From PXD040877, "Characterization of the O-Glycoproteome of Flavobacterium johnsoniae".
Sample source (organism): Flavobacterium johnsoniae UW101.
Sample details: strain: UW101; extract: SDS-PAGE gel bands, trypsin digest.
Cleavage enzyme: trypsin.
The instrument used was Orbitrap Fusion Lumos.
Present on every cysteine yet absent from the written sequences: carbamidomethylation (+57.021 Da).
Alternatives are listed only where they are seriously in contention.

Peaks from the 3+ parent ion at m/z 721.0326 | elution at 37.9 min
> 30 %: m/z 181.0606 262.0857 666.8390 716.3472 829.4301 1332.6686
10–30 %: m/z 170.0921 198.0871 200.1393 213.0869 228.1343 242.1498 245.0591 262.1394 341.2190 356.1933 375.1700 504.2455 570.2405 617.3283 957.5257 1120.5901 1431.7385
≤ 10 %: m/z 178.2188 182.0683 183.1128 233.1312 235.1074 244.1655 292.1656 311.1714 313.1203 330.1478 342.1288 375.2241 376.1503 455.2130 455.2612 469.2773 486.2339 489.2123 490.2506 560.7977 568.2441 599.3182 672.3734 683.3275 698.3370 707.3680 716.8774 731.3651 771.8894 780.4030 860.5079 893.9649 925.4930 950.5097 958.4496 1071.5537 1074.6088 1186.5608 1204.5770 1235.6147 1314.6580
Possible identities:
1. NM(ox)INLQVPDYKLPEDLDK	high, 99%
Elemental formula: C95H153N23O32S
Precursor mass error: -0.6 ppm
Explained intensity: 80%
Bond coverage: 14 of 17
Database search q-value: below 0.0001
From protein: YD repeat protein (Fjoh_0606, A5FMC0)
Location: 1975-1992
Observed mass: 2160.076 Da
Ion assignments: b2-CH4SO 198.0871, int(IN-CO) 200.1393, int(PD) 213.0869, int(IN) 228.1343, int(LQ) 242.1498, b2-NH3 245.0591, b2 262.0857, y2 262.1394, int(YK) 292.1656, b3-CH4SO 311.1714, int(INL) 341.2190, int(PED) 342.1288, int(NLQ) 356.1933, b3 375.1700, y3 375.2241, int(PDY) 376.1503, int(LPED) 455.2130, int(NLQV) 455.2612, int(INLQ) 469.2773, b4 489.2123, y4 490.2506, int(PDYK) 504.2455, y9++ 560.7977, int(PEDLD) 570.2405, int(PDYKL) 617.3283, b11++ 666.8390, y6-H2O 698.3370, y12-H2O++ 707.3680, y6 716.3472, y13++ 780.4030, b7 829.4301, y15++ 893.9649, y16++ 950.5097, y8 957.5257, y9 1120.5901, b10-H2O 1186.5608, b10 1204.5770, y10 1235.6147, b11-H2O 1314.6580, b11 1332.6686, y12 1431.7385